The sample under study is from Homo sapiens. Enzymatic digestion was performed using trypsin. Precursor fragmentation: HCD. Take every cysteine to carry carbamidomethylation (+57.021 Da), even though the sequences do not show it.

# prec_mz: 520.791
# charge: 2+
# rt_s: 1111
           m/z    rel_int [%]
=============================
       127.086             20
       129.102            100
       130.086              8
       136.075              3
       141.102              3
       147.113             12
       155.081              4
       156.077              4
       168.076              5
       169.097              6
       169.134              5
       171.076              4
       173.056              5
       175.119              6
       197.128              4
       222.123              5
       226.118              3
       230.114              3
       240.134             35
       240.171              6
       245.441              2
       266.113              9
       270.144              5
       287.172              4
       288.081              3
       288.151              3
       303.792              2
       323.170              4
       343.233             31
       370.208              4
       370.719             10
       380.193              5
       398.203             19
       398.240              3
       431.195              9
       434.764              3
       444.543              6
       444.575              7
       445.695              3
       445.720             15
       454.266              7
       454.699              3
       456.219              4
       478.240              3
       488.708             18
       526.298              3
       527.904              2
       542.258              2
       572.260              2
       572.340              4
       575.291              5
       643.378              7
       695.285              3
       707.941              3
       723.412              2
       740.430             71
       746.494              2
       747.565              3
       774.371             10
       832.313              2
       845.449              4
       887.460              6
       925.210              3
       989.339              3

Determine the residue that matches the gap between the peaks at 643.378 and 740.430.
The gap comes to 97.052. The residue that fits is proline (P), residue mass 97.053.

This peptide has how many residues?
The peptide is 9 residues long.

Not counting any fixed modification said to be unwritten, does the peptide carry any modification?
Yes. On the peptide: carbamylation on the N-terminus.

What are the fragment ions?
- 147.113: y1
- 343.233: y3
- 572.340: y5
- 643.378: y6
- 740.430: y7
- 370.719: y7^2
- 434.764: y8^2
- 173.056: b1
- 398.203: b3
- 129.102: y1-18
- 130.086: y1-17
- 454.266: y4-17
- 380.193: b3-18
- 226.118: b4-18^2
- 370.208: a3
- 270.144: int. PAT
- 398.240: int. KPAT

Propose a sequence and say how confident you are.
(carb)-EKPATQPVK
Conf.: near certain, 99%